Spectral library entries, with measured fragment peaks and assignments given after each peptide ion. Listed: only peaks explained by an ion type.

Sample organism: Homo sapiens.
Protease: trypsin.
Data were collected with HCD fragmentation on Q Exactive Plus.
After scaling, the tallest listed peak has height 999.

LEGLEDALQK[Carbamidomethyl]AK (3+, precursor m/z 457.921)
101.072	295	immonium Q
102.055	428	immonium E
129.103	419	y1-H2O+
130.087	346	y1-NH3+
147.113	608	y1+
201.123	114	y2-NH3+
215.139	999	a2+
218.150	194	y2+
243.134	341	b2+
282.144	110	b3-H2O+
300.156	193	b3+
403.267	434	y3+
415.738	63	y7++
471.254	162	y8-H2O++
480.266	58	y8++
513.313	150	y4-H2O+
514.298	249	y4-NH3+
531.326	332	y4+
565.313	113	y10++
620.828	124	y11-H2O++
644.412	303	y5+
715.446	189	y6+
830.472	363	y7+
959.508	220	y8+
Estimated confidence: fairly high, 90%